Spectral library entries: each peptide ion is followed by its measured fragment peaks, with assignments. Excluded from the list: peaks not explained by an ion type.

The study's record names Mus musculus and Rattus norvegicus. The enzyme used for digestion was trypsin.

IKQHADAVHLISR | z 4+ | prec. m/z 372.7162
724.444,89 (y6)
625.377,299 (y5)
559.806,216 (y10 2+)
491.277,105 (y9 2+)
488.319,606 (y4)
458.924,114 (y12 3+)
398.246,98 (y7 2+)
375.235,400 (y3)
313.191,307 (y5 2+)
262.150,216 (y2)
175.119,213 (y1)
110.072,1000 (imm H)
Match confidence: 99%